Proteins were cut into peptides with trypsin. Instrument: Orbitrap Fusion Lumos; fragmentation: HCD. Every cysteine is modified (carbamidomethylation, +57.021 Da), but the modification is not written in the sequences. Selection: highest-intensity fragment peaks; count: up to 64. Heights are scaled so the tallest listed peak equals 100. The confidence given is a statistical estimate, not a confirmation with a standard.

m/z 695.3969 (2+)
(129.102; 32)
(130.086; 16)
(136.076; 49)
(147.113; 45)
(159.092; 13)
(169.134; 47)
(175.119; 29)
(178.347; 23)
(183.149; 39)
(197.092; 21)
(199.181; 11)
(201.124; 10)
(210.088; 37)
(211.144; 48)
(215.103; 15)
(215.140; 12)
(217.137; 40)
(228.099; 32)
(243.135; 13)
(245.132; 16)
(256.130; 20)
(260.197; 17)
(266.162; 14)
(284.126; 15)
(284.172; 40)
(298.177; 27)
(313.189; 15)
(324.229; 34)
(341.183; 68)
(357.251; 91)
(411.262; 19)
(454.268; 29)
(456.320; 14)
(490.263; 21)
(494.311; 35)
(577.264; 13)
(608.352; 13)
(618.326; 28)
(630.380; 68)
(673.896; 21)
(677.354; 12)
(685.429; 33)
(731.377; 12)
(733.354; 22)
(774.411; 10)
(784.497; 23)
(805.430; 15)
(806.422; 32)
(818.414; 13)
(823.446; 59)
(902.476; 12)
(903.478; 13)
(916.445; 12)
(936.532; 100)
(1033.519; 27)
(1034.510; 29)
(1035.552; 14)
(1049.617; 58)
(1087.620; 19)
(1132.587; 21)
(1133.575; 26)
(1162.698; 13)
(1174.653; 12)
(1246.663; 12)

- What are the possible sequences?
  #1 [Carbamyl]-SPLLLQSNPIHK [90%]

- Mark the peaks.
  129.102 y1-H2O, 130.086 y1-NH3, 147.113 y1, 210.088 b2-H2O, 228.099 b2, 266.162 y2-H2O, 284.172 y2, 313.189 a3, 324.229 int(PLL), 341.183 b3, 454.268 b4, 494.311 y4, 608.352 y5, 630.380 y11 2+, 805.430 y7-H2O, 806.422 y7-NH3, 823.446 y7, 936.532 y8, 1049.617 y9, 1162.698 y10